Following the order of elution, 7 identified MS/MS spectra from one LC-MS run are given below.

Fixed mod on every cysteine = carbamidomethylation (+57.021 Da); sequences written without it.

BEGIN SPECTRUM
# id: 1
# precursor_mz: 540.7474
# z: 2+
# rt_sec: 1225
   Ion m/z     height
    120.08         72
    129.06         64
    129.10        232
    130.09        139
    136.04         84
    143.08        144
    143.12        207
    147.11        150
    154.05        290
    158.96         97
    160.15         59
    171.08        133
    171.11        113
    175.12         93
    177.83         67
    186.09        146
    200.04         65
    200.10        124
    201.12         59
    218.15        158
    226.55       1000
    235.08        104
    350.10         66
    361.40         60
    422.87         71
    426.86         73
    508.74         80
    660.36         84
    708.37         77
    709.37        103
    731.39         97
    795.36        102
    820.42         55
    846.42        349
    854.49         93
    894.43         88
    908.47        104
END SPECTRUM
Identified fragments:
  129.10 y1-H2O
  130.09 y1-NH3
  147.11 y1
  171.08 b2-CH4SO
  201.12 y2-NH3
  218.15 y2
  235.08 b2
  350.10 b3
  508.74 precursor-CH4SO++
  660.36 y6
  731.39 y7
  846.42 y8
Interpretation: SM[Oxidation]DAAEELAK
Reliability: secure
Matched intensity: 32%

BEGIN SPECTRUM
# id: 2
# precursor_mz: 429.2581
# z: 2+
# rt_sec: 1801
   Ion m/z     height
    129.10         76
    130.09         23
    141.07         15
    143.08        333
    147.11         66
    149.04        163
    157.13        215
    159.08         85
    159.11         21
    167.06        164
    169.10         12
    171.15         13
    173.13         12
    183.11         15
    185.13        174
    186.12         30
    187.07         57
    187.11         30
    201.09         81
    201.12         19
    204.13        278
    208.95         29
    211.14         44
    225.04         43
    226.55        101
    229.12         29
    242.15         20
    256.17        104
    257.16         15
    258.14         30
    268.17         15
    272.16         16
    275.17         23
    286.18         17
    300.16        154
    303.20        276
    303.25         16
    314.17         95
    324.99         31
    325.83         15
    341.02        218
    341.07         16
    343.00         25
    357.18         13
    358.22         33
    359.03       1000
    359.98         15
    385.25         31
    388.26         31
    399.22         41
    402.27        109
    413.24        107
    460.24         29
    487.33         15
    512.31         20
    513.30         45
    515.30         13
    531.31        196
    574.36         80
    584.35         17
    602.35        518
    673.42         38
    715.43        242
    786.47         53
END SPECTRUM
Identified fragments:
  129.10 y1-H2O
  130.09 y1-NH3
  143.08 b2
  147.11 y1
  157.13 internal-AL-CO
  185.13 internal-AL
  186.12 y2-H2O
  187.11 y2-NH3
  201.09 internal-AE
  201.12 internal-EV-CO
  204.13 y2
  229.12 internal-EV
  256.17 b3
  286.18 y3-NH3
  300.16 internal-AEV
  303.20 y3
  314.17 internal-LAE
  358.22 y7++
  385.25 y4-NH3
  402.27 y4
  413.24 internal-LAEV
  513.30 y5-H2O
  531.31 y5
  602.35 y6
  715.43 y7
  786.47 y8
Interpretation: AALAEVVGK
Reliability: secure
Matched intensity: 57%

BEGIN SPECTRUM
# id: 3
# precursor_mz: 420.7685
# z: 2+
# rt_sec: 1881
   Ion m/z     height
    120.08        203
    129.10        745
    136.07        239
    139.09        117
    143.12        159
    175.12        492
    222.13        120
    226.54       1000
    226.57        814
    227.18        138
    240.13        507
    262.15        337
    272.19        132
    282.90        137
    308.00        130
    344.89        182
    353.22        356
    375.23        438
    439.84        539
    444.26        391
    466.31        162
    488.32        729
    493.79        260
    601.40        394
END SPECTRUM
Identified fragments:
  175.12 y1
  222.13 b2-H2O
  227.18 internal-II
  240.13 b2
  262.15 y2
  353.22 b3
  375.23 y3
  466.31 b4
  488.32 y4
  601.40 y5
Interpretation: [Gln->pyro-Glu]-QKIIISR
Reliability: secure
Matched intensity: 42%

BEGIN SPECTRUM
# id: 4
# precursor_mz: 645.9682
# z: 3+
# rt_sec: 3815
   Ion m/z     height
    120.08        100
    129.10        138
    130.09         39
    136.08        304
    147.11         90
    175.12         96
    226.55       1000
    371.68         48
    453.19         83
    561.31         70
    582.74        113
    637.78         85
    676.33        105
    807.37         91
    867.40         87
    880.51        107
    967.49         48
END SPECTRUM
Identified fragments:
  129.10 y1-H2O
  130.09 y1-NH3
  136.08 imm(Y)
  147.11 y1
  453.19 b3
  561.31 y5
  676.33 y6
  807.37 y7
  867.40 b7
Interpretation: EHWVVTDVYMDSVNNK
Reliability: probable
Matched intensity: 39%

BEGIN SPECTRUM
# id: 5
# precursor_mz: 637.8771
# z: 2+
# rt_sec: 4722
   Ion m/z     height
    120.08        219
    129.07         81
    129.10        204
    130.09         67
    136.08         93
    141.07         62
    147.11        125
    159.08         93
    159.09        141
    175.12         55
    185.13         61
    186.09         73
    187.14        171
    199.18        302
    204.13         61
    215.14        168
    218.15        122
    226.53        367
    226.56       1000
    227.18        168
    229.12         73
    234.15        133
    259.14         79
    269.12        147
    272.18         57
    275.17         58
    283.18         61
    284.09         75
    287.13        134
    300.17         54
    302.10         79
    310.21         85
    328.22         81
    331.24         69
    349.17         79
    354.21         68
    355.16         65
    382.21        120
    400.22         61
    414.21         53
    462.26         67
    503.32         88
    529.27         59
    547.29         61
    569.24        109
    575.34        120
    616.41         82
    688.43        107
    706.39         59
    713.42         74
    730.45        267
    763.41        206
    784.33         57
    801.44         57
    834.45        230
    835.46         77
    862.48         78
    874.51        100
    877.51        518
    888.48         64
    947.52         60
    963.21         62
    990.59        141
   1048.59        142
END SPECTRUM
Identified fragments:
  120.08 imm(F)
  129.10 y1-H2O
  130.09 y1-NH3
  147.11 y1
  199.18 a2
  204.13 y2
  227.18 b2
  275.17 y3
  310.21 b3-H2O
  328.22 b3
  382.21 y8++
  706.39 y7
  763.41 y8
  834.45 y9
  947.52 y10
  1048.59 y11
Interpretation: LITLAGFGNLAGK
Reliability: secure
Matched intensity: 27%
Likely also present: AGGTLFNLTALAK, 2+, precursor 638.87. Ions: b2 129.07, b3 186.09, y2 218.15, b4 287.13, y3 331.24, b5 400.22, y5 503.32, b6 547.29, y7 730.45, y8 877.51, y9 990.59

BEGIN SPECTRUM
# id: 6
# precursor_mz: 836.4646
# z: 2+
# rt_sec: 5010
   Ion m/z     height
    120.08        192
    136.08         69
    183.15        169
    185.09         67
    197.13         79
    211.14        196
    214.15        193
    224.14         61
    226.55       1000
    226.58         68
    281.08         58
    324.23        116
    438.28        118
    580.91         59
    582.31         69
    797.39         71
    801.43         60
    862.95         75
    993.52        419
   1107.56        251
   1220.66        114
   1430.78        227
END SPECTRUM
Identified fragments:
  120.08 imm(F)
  136.08 imm(Y)
  183.15 internal-LP-CO
  197.13 internal-PV
  211.14 internal-LP
  214.15 a2
  224.14 b2-H2O
  438.28 internal-PLLN
  582.31 y4
  797.39 y6
  993.52 y8
  1107.56 y9
  1220.66 y10
  1430.78 y12
Interpretation: QLPLLNPVSQPYFR
Reliability: probable
Matched intensity: 60%

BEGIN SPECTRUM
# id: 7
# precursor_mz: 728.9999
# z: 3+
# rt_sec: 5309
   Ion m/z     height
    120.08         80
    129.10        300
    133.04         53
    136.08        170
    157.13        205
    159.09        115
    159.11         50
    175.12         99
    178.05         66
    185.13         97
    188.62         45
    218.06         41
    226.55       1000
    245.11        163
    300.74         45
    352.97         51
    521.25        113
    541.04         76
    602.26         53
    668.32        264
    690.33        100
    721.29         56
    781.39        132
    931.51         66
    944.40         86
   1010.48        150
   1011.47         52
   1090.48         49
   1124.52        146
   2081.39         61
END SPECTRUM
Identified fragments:
  120.08 imm(F)
  133.04 a1
  175.12 y1
  218.06 b2
  521.25 y4
  602.26 b6
  668.32 y5
  781.39 y6
  944.40 b9-H2O
  1010.48 y9
  1124.52 y10
Interpretation: CGLGVDCLSVNGGDIFSQMR
Reliability: probable
Matched intensity: 31%

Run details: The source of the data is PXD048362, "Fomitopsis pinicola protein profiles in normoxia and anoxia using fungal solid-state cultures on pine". Taxonomy: Fomitopsis pinicola. Shotgun proteomics compared the brown-rot fungus Fomitopsis pinicola grown in solid-state culture on pine wood under normoxia (air) and anoxia (nitrogen). The aim was to characterise the molecular changes, including wood-degrading enzymes, induced by each atmosphere. Digestion enzyme: trypsin. Measured on Orbitrap Exploris 480.